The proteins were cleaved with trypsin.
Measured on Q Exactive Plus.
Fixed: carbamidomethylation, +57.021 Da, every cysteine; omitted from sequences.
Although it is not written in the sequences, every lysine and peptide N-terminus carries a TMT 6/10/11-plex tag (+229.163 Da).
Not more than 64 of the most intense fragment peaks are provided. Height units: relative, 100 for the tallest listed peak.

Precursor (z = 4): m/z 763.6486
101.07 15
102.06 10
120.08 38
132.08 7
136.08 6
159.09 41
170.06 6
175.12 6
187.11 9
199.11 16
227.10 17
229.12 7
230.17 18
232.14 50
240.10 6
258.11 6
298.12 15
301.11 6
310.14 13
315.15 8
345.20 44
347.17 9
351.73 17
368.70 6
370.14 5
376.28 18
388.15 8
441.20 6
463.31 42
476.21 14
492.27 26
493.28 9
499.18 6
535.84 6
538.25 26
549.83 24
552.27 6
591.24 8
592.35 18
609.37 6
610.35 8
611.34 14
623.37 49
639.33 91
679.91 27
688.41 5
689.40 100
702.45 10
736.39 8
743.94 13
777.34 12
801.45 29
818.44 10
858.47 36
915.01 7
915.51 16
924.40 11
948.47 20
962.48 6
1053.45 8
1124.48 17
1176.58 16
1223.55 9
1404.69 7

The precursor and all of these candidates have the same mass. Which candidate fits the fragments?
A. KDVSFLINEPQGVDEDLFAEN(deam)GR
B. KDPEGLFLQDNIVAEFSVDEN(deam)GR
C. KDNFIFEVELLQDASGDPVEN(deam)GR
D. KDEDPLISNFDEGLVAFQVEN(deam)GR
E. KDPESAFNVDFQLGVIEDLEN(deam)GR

Option: B; peptide: KDPEGLFLQDNIVAEFSVDEN(deam)GR. Matching the b and y ions to the spectrum gives 6 for A, 19 for B, 6 for C, 7 for D and 6 for E.

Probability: 99%
Interpreted peaks: 175.12 (y1); 232.14 (y2); 347.17 (y3); 476.21 (y4); 591.24 (y5); 777.34 (y7); 924.40 (y8); 1053.45 (y9); 1124.48 (y10); 1223.55 (y11); 702.45 (b2); 351.73 (b2(2+)); 549.83 (b6(2+)); 623.37 (b7(2+)); 679.91 (b8(2+)); 743.94 (b9(2+)); 801.45 (b10(2+)); 858.47 (b11(2+)); 915.01 (b12(2+)); 101.07 (imm Q); 102.06 (imm E); 120.08 (imm F); 230.17 (tag ion)